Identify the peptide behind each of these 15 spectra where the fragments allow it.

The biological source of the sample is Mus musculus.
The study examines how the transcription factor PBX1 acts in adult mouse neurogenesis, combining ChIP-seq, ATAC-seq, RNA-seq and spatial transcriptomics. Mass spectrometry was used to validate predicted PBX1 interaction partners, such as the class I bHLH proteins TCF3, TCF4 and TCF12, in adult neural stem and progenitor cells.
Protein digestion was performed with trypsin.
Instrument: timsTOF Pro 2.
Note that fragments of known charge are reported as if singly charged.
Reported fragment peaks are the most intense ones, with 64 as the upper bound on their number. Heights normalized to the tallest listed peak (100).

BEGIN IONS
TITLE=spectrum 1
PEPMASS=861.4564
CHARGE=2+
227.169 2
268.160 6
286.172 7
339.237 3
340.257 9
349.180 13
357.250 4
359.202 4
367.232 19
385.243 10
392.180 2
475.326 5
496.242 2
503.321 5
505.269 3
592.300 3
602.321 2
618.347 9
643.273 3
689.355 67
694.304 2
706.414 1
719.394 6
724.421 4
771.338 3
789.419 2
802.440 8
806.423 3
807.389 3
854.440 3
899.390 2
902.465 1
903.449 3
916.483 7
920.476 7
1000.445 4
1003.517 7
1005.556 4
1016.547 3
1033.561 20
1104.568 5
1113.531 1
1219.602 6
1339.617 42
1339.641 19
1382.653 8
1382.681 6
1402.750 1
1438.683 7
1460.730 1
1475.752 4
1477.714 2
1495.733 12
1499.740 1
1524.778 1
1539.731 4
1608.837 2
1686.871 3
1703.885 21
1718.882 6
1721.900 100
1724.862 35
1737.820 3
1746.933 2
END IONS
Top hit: LLIYSTSNLN[Deamidated]SGVPSR, toss-up; LLIYSTSN[Deamidated]LNSGVPSR, long shot
These differ only in where the modification sits.
Precursor neutral mass: 1720.898 Da
Identified fragments (top candidate):
340.257: b3
359.202: y3
475.326: a4
503.321: b4
602.321: y6
1005.556: b9
1219.602: y12
1382.653: y13
1477.714: y14-H2O
1495.733: y14
1608.837: y15
1721.900: prec

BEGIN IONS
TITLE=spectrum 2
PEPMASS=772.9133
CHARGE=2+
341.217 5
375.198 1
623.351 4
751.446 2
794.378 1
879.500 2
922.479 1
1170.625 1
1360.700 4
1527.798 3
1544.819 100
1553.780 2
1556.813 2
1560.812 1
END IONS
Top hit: LSW[Trp->Kynurenin]FQQKPGQPPK, long shot
Precursor neutral mass: 1543.812 Da
Identified fragments:
341.217: y3
623.351: y6
751.446: y7
794.378: b6
879.500: y8
922.479: b7
1544.819: prec

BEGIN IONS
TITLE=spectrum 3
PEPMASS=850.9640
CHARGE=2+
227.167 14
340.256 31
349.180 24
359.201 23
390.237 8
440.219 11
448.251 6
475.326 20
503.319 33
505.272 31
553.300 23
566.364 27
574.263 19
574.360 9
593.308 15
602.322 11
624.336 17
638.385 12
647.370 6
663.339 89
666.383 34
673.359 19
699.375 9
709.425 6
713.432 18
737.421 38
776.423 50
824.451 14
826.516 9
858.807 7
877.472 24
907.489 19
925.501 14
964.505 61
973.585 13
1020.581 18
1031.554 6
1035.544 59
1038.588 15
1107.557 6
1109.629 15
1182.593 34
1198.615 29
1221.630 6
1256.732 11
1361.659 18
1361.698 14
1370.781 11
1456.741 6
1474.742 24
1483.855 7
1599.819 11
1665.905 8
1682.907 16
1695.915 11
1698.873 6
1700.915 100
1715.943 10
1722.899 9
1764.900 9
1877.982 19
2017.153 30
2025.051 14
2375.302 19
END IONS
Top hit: LLIYYASTLASGVSSR, likely
Precursor neutral mass: 1699.913 Da
Identified fragments:
340.256: b3
349.180: y3
390.237: int(LIY)
440.219: int(IYY)
448.251: y4
475.326: a4
503.319: b4
505.272: y5
553.300: int(LIYY)
638.385: a5
663.339: y7
666.383: b5
709.425: a6
737.421: b6
776.423: y8
824.451: b7
877.472: y9
907.489: b8-H2O
925.501: b8
964.505: y10
1020.581: b9-H2O
1035.544: y11
1038.588: b9
1109.629: b10
1198.615: y12
1361.659: y13
1456.741: y14-H2O
1474.742: y14
1700.915: prec

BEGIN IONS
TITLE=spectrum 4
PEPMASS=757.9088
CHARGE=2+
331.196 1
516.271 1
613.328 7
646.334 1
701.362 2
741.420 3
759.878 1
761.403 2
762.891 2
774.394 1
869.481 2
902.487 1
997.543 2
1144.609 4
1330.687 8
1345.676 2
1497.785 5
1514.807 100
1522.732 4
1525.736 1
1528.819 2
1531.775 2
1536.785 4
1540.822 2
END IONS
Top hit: LAWFQQKPGQSPK, likely
Precursor neutral mass: 1513.803 Da
Identified fragments:
331.196: y3
516.271: y5
613.328: y6
646.334: b5
701.362: y12++
741.420: y7
774.394: b6
869.481: y8
902.487: b7
997.543: y9
1144.609: y10
1330.687: y11
1514.807: prec

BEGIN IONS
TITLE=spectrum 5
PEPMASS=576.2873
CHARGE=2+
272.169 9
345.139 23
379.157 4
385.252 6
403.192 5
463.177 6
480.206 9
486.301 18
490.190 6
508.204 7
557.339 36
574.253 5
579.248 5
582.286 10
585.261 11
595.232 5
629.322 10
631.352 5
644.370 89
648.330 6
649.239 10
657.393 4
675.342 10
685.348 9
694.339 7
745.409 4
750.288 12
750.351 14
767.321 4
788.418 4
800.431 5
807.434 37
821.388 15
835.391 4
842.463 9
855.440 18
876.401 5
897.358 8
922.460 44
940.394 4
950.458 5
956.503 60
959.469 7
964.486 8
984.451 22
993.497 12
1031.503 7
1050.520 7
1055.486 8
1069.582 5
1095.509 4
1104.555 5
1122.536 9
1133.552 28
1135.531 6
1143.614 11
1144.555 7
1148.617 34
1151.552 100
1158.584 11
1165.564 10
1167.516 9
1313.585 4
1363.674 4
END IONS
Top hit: TGADYSATLPR, near certain
Molecular formula: C49H78N14O18
Intensity explained: 35%
Species: Mus musculus
Precursor neutral mass: 1150.560 Da
Identified fragments:
272.169: y2
345.139: b4
385.252: y3
480.206: a5
486.301: y4
490.190: b5-H2O
508.204: b5
557.339: y5
595.232: b6
644.370: y6
767.321: b8
807.434: y7
922.460: y8
993.497: y9
1050.520: y10

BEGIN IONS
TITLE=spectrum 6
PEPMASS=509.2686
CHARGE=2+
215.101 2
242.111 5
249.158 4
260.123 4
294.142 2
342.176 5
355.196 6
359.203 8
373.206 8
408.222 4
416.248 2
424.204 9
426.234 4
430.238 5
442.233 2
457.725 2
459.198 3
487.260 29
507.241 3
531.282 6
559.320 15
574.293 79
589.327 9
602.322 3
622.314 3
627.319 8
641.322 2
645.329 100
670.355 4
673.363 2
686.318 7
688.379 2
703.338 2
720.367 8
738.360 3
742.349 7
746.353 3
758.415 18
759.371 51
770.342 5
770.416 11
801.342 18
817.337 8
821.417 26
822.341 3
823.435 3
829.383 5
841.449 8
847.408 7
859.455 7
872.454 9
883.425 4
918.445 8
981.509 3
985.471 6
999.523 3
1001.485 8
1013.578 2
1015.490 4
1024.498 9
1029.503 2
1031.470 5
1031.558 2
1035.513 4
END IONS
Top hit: ASTLASGAPSR, likely
Precursor neutral mass: 1016.523 Da
Identified fragments:
242.111: b3-H2O
260.123: b3
342.176: y3-NH3
355.196: b4-H2O
359.203: y3
373.206: b4
426.234: b5-H2O
430.238: y4
487.260: y5
574.293: y6
627.319: y7-H2O
641.322: b8-H2O
645.329: y7
758.415: y8
841.449: y9-H2O
859.455: y9

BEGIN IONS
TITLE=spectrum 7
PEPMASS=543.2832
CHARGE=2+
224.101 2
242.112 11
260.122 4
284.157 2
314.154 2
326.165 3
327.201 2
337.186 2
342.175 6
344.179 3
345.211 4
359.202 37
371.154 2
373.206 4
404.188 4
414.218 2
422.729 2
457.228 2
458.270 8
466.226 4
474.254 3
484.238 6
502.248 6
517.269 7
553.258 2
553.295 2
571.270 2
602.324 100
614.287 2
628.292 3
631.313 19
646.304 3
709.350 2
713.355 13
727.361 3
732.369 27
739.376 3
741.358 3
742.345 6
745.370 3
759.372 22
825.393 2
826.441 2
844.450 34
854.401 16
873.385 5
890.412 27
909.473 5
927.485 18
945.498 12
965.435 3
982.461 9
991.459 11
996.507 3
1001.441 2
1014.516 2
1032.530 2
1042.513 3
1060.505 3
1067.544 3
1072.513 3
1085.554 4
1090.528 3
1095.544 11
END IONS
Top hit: no confident match
Precursor neutral mass: 1084.552 Da

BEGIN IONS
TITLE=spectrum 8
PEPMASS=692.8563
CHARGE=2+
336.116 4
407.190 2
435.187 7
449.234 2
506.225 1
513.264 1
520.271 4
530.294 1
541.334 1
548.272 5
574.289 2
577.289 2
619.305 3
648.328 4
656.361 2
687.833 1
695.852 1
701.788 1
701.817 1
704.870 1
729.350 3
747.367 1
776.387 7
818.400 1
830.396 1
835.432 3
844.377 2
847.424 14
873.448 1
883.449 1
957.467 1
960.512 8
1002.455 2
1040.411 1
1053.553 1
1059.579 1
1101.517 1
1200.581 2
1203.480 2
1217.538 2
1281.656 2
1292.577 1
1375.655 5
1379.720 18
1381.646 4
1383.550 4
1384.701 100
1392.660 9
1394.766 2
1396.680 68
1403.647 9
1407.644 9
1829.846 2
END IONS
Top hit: ALDKLDGTEIN[Ammonia-loss]GR, long shot
Precursor neutral mass: 1383.698 Da
Identified fragments:
520.271: b10-NH3++
541.334: b5
577.289: b11++
648.328: y12-H2O++
656.361: b6
729.350: y7
844.377: y8
957.467: y9
1200.581: y11
1384.701: prec

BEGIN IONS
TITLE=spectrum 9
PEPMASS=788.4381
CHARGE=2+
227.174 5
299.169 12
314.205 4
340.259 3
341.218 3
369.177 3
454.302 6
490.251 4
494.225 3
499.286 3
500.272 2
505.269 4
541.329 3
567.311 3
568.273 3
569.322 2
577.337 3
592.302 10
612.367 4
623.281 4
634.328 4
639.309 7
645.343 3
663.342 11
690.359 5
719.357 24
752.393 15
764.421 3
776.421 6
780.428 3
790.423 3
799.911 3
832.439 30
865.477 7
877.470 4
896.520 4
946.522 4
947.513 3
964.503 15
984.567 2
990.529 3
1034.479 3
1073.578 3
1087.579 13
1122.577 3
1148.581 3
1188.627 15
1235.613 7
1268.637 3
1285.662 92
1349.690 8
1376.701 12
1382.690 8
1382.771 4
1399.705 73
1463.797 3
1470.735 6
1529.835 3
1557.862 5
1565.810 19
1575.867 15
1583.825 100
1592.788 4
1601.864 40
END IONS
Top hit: LLINSASTLASGVSSR, toss-up
Precursor neutral mass: 1574.862 Da
Identified fragments:
227.174: b2
340.259: b3
454.302: b4
505.269: y5
541.329: b5
592.302: y6
612.367: b6
663.342: y7
776.421: y8
877.470: y9
964.503: y10
984.567: b10
1122.577: y12
1349.690: y14
1575.867: prec

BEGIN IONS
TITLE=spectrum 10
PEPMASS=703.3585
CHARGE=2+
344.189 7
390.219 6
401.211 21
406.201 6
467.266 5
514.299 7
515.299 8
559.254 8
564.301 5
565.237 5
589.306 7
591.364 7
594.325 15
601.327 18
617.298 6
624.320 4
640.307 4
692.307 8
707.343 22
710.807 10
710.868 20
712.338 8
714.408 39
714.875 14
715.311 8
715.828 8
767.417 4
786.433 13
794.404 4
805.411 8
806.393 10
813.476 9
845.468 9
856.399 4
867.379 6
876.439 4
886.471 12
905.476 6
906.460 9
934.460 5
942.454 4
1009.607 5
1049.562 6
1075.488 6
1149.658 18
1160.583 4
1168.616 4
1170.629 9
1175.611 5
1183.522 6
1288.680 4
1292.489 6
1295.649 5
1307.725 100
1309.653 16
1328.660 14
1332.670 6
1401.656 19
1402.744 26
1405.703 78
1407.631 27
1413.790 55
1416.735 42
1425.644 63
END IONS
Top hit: SAAS[Phospho]PVVISIPER, very likely
Molecular formula: C58H101N16O22P
Intensity explained: 24%
Species: Mus musculus
Precursor neutral mass: 1404.702 Da
Identified fragments:
401.211: y3
514.299: y4
594.325: b7-H3PO4
601.327: y5
624.320: y11++
692.307: b7
714.408: y6
813.476: y7
1009.607: y9
1149.658: y11-H3PO4
1405.703: prec

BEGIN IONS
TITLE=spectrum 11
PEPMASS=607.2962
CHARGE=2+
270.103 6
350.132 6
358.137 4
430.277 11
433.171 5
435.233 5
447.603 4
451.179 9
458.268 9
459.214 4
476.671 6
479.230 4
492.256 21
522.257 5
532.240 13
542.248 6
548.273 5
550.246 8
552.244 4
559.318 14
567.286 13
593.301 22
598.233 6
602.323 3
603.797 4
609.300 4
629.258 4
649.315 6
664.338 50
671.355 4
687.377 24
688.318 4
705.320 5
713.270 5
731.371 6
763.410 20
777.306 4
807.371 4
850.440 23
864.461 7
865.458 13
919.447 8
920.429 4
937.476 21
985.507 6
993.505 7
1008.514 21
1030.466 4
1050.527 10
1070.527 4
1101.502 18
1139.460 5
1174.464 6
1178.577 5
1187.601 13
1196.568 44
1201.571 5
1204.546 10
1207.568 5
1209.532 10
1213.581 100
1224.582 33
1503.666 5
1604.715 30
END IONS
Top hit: YGETVATGPYR, near certain
Molecular formula: C54H80N14O18
Intensity explained: 38%
Species: Mus musculus
Precursor neutral mass: 1212.578 Da
Identified fragments:
350.132: b3
433.171: b4-H2O
435.233: y3
451.179: b4
492.256: y4
522.257: a5
532.240: b5-H2O
550.246: b5
593.301: y5
664.338: y6
763.410: y7
864.461: y8
993.505: y9
1050.527: y10
1213.581: prec

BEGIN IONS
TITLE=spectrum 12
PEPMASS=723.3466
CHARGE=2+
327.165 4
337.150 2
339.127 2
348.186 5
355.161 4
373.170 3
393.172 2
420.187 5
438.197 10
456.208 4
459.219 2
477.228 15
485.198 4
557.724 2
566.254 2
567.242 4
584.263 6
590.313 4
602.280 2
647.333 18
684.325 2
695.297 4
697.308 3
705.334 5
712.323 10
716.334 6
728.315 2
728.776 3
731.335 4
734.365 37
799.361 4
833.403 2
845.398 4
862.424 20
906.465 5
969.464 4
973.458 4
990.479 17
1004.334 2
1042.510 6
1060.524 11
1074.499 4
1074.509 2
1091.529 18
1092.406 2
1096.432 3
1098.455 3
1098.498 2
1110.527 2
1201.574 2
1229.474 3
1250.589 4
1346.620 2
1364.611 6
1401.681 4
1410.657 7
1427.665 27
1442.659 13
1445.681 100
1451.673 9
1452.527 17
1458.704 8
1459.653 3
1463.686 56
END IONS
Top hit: VD[Dehydrated]GTTQQSGIENSK, toss-up; VDGT[Dehydrated]TQQSGIENSK, toss-up
These differ only in where the modification sits.
Precursor neutral mass: 1444.679 Da
Identified fragments (top candidate):
327.165: a4
337.150: b4-H2O
348.186: y3
355.161: b4
438.197: b5-H2O
456.208: b5
459.219: y4-H2O
477.228: y4
566.254: b6-H2O
567.242: b6-NH3
584.263: b6
590.313: y5
647.333: y6
684.325: a7
695.297: b7-NH3
712.323: b7
734.365: y7
799.361: b8
845.398: y8-NH3
862.424: y8
969.464: b10
973.458: y9-NH3
990.479: y9
1074.509: y10-NH3
1091.529: y10
1098.498: b11
1346.620: y13
1445.681: prec

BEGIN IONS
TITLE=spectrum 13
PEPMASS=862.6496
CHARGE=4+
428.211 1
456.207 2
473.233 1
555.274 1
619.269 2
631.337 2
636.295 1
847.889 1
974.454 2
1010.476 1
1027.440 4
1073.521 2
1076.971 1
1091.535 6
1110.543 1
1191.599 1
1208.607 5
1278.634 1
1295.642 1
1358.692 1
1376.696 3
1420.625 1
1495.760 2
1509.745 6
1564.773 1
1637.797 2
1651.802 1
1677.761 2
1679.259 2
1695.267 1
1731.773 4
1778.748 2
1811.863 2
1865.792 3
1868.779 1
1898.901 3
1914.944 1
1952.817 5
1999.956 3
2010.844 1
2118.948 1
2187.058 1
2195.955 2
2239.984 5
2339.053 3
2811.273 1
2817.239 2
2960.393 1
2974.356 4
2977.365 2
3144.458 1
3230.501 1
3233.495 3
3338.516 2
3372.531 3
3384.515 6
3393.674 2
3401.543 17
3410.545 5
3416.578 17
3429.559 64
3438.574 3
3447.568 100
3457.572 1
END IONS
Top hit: DSFIGENSRTC[Carbamidomethyl]MIATISPGMASC[Carbamidomethyl]ENTLN[Deamidated]TLR, long shot; DSFIGENSRTC[Carbamidomethyl]MIATISPGMASC[Carbamidomethyl]EN[Deamidated]TLNTLR, long shot; DSFIGEN[Deamidated]SRTC[Carbamidomethyl]MIATISPGMASC[Carbamidomethyl]ENTLNTLR, long shot; DSFIGENSRTC[Carbamidomethyl]MIATISPGMASC[Carbamidomethyl]ENTLNTLR at M+1, long shot
A deamidated peptide is hard to tell from a heavier isotope of the unmodified one.
Precursor neutral mass: 3446.569 Da
Identified fragments (top candidate):
1010.476: b19-H2O++
2239.984: b21
3447.568: prec

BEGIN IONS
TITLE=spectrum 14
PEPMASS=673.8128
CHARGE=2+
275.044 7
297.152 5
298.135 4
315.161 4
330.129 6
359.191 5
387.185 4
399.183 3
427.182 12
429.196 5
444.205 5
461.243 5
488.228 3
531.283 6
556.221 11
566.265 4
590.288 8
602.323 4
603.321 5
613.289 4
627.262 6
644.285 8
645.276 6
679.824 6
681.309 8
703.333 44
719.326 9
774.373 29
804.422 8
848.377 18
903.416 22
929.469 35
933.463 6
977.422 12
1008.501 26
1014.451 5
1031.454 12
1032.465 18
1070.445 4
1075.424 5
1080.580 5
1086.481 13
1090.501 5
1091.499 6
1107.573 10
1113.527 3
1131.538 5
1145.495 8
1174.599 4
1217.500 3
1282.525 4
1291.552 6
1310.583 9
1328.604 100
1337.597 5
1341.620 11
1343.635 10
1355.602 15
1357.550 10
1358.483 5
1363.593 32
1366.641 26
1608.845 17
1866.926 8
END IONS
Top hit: QSVEEAN[Deamidated]GENLR, very likely
Molecular formula: C53H87N17O24
Intensity explained: 28%
Species: Mus musculus
Precursor neutral mass: 1345.611 Da
Identified fragments:
297.152: b3-H2O
298.135: b3-NH3
315.161: b3
330.129: int(EEA)
427.182: b4-NH3
429.196: int(VEEA)
444.205: b4
531.283: y4
556.221: b5-NH3
566.265: y10++
627.262: b6-NH3
644.285: b6
703.333: y6
774.373: y7
903.416: y8
1014.451: y9-H2O
1032.465: y9
1113.527: y10-H2O
1131.538: y10

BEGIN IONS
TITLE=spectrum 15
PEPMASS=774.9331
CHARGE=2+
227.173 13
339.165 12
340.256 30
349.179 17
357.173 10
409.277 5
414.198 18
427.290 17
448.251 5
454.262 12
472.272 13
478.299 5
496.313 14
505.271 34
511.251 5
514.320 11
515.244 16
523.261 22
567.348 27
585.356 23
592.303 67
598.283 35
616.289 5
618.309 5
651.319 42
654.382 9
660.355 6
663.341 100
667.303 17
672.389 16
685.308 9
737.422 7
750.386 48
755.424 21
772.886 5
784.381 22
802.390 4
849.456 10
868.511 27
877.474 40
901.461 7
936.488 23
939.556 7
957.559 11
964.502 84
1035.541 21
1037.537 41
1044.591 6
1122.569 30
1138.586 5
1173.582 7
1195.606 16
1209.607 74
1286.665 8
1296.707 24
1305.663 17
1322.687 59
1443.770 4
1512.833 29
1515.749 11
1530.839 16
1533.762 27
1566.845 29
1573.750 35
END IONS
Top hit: LLISSASTLASGVSSR, likely
Precursor neutral mass: 1547.852 Da
Identified fragments:
227.173: b2
340.256: b3
349.179: y3
409.277: b4-H2O
427.290: b4
448.251: y4
496.313: b5-H2O
505.271: y5
514.320: b5
567.348: b6-H2O
585.356: b6
592.303: y6
654.382: b7-H2O
663.341: y7
672.389: b7
755.424: b8-H2O
868.511: b9-H2O
877.474: y9
939.556: b10-H2O
957.559: b10
964.502: y10
1035.541: y11
1044.591: b11
1122.569: y12
1209.607: y13
1305.663: y14-NH3
1322.687: y14